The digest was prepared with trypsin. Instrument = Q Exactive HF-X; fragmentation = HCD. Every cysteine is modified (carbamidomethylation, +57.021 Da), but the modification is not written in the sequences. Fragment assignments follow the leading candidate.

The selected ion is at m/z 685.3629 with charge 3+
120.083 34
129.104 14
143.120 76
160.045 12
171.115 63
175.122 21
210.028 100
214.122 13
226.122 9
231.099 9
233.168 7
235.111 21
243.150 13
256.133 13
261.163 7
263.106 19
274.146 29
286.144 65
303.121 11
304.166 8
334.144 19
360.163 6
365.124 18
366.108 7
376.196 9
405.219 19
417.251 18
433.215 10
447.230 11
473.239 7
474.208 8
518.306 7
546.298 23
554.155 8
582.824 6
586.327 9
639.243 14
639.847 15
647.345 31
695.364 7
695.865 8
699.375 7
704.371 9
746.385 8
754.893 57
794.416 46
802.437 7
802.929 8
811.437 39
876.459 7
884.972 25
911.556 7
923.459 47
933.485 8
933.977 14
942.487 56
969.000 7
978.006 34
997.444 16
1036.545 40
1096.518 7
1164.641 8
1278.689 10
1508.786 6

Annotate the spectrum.
y1 +R	175.122
y2 +E	304.166
y3 +I	417.251
y6 +FTE	794.416
y7 +E	923.459
y8 +L	1036.545
y9 +K	1164.641
y9^2	582.824
y10 +N	1278.689
y10^2	639.847
y13^2 +LTE	811.437
y14^2 +F	884.972
y15^2 +D	942.487
y16^2 +A	978.006
b2 +VA	171.115
b3 +D	286.144
b4 +F	433.215
b5 +L	546.298
b6 +T	647.345
b12^2	704.371
b13 +T	1508.786
b13^2	754.893
y13-H2O^2	802.437
y13-NH3^2	802.929
y14-NH3^2	876.459
y15-H2O^2	933.485
y15-NH3^2	933.977
y16-H2O^2	969.000
b12-H2O^2	695.364
b13-NH3^2	746.385
a2	143.120
a4	405.219
a5	518.306
internal TE	231.099
internal FL-CO	233.168
internal DF-CO	235.111
internal NK	243.150
internal FL	261.163
internal DF	263.106
internal ADF	334.144
internal ADFL	447.230
internal TENK	473.239
imm(F)	120.083
b12-H2O^2 M+1	695.865

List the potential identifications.
1) VADFLTENKLEFTEIER [confident]

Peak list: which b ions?
b2, b3, b4, b5, b6, b12 and b13.

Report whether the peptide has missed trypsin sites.
Number missed: 1, directly after K9.

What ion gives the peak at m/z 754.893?
That's b13^2 at m/z 754.893, in other words the first 13 residues (VADFLTENKLEFT), charge 2+.